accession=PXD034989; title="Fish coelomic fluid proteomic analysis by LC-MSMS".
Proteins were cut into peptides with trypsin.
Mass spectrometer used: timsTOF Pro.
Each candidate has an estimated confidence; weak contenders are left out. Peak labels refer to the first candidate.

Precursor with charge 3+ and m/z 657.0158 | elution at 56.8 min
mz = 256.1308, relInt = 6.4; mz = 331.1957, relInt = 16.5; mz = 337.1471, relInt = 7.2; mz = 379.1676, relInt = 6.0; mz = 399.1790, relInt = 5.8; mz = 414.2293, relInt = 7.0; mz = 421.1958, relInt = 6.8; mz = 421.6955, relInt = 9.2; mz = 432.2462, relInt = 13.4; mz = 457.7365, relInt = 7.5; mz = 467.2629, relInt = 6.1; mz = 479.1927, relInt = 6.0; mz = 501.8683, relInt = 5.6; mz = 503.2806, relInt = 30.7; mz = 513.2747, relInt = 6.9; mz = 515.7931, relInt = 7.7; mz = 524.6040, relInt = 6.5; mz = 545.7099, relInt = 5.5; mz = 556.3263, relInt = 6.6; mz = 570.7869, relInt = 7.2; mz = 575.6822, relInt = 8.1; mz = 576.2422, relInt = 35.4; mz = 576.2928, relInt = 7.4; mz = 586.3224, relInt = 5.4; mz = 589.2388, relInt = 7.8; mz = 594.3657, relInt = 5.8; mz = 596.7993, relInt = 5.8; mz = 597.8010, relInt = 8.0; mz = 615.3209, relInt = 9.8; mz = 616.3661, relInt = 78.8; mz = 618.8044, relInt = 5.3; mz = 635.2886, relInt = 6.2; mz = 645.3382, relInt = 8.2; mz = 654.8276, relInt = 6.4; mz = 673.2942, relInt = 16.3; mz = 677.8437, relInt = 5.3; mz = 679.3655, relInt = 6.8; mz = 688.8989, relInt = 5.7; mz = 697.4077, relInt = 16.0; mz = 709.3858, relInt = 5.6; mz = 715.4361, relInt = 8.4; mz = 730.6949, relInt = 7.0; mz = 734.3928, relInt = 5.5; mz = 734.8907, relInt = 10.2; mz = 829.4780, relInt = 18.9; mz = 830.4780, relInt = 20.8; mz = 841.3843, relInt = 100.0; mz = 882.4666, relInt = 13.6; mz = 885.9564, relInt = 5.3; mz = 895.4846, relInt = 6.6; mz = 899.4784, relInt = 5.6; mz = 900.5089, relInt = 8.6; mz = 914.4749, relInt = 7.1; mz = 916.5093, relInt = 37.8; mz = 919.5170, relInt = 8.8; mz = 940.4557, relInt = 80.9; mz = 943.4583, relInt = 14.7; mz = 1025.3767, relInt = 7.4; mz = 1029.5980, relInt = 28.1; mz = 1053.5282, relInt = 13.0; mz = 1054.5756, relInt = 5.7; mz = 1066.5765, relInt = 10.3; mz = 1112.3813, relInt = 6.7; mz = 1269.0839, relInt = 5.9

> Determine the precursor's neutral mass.
The value is 1968.026 Da, the product of (m/z − 1.00728) and 3.

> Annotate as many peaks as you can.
[(331.1957, "y3"), (337.1471, "b6++"), (414.2293, "y4-H2O"), (421.1958, "b8++"), (432.2462, "y4"), (503.2806, "y5"), (556.3263, "y11-NH3++"), (570.7869, "b11++"), (576.2422, "b5"), (616.3661, "y6"), (618.8044, "b12-H2O++"), (673.2942, "b6"), (688.8989, "y14-NH3++"), (697.4077, "y14++"), (715.4361, "y7"), (829.4780, "y8"), (841.3843, "b8"), (899.4784, "y9-NH3"), (916.5093, "y9"), (940.4557, "b9"), (1029.5980, "y10"), (1053.5282, "b10")]

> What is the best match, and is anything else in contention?
KTAC[Carbamidomethyl]DPPAVLSNVIATPSK (confidence 99%)

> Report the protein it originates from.
Complement component C7 (c7b, A0A9R0BGX6, Cyprinus carpio), residues 667 to 685; the same sequence is also encoded elsewhere (other genes: 8).